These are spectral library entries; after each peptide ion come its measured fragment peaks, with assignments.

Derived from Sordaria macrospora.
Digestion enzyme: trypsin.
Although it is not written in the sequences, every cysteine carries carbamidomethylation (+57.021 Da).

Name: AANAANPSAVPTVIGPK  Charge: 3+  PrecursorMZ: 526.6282
	111.044 : 2
	115.087 : 10 [a2]
	120.081 : 2
	129.055 : 3
	129.102 : 2 [y1-H2O]
	136.076 : 3
	143.082 : 8 [b2]
	147.113 : 2 [y1]
	167.082 : 3 [internal PS-H2O]
	171.112 : 2 [internal AV]
	181.097 : 2 [internal PT-H2O]
	185.092 : 2 [internal PS]
	187.144 : 4
	196.288 : 2
	199.108 : 3 [internal PT]
	212.102 : 2 [internal NP]
	238.119 : 3 [internal PSA-H2O]
	244.166 : 6 [y2]
	256.128 : 3 [internal PSA]
	274.187 : 3
	280.167 : 3 [internal VPT-H2O]
	281.123 : 2
	283.140 : 2 [internal ANP]
	298.176 : 5 [internal VPT]
	301.187 : 15 [y3]
	311.134 : 1 [b4-NH3]
	315.177 : 2
	327.202 : 2
	328.163 : 4 [b4]
	340.162 : 4
	354.176 : 2 [internal AANP]
	355.198 : 3 [internal PSAV]
	371.165 : 9 [internal NAAN]
	382.171 : 2 [b5-NH3]
	383.264 : 2
	399.198 : 4 [b5]
	411.259 : 1 [internal PTVI]
	414.271 : 10 [y4]
	440.285 : 1
	450.271 : 3
	451.192 : 3
	468.220 : 2
	468.282 : 1 [internal PTVIG]
	479.189 : 3
	495.225 : 1 [b6-H2O]
	496.216 : 6 [b6-NH3]
	512.246 : 1
	513.241 : 18 [b6]
	513.338 : 4 [y5]
	537.241 : 2
	609.262 : 2
	614.389 : 8 [y6]
	617.321 : 2
	624.370 : 2
	662.287 : 2
	679.317 : 3 [b8-H2O]
	680.299 : 2 [b8-NH3]
	693.431 : 3 [y7-H2O]
	697.328 : 1 [b8]
	711.441 : 100 [y7]
	733.323 : 3
	734.310 : 2
	750.349 : 3 [b9-H2O]
	751.338 : 7 [b9-NH3]
	768.362 : 7 [b9]
	808.420 : 1
	810.507 : 8 [y8]
	881.548 : 12 [y9]
	968.568 : 3 [y10]
	1065.628 : 6 [y11]
Conf.: very high